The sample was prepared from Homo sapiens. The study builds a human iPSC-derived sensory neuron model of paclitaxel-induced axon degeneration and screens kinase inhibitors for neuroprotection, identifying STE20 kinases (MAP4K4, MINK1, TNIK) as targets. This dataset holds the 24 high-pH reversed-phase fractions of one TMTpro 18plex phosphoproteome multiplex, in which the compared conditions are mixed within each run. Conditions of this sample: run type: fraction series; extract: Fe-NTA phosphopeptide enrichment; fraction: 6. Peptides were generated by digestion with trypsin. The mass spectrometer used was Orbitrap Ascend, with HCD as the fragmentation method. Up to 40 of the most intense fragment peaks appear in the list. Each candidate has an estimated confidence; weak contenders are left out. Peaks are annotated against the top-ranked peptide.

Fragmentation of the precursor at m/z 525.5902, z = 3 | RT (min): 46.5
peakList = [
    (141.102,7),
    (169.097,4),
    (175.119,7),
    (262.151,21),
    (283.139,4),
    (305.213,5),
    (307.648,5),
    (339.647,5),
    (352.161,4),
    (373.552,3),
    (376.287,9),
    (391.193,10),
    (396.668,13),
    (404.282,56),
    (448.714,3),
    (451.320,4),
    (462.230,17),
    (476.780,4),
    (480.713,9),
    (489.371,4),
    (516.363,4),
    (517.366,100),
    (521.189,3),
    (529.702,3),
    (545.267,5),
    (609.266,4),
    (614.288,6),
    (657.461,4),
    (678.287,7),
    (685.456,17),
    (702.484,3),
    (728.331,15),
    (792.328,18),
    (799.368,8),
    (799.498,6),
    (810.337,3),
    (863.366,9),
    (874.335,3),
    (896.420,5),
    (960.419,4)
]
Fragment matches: y1 +R 175.119; y2 +S 262.151; y3 +E 391.193; y4 +A 462.230; y5 +M[Oxidation] 609.266; y9^2 529.702; b1 +[TMTpro]-V 404.282; b2 +L 517.366; b4 +PA 685.456; b5 +N 799.498; y5-CH4SO 545.267; y6-H3PO4 678.287; y6-H3PO4^2 339.647; y7-H3PO4 792.328; y7-H3PO4^2 396.668; y8-H3PO4 863.366; y9-H3PO4 960.419; y9-H3PO4^2 480.713; y9-NH3^2 521.189; a1 376.287; a2 489.371; a4 657.461; internal PA-CO 141.102; internal PA 169.097; internal PAN 283.139; tag ion 305.213
Peptide: [TMTpro]-VLPANS[Phospho]M[Oxidation]AESR
Confidence: confident, 99%
Modified residues: a TMTpro tag on the N-terminus, phosphorylation on S6 and oxidation on M7 | Elemental formula: C56[13C]7H109N16[15N]2O24PS | Calculated mass: 1573.7496 Da | Share of listed intensity explained: 83% | Bonds covered: 9 of 10 | Protein's organism: Homo sapiens | Residues the ladder does not order: P3-A4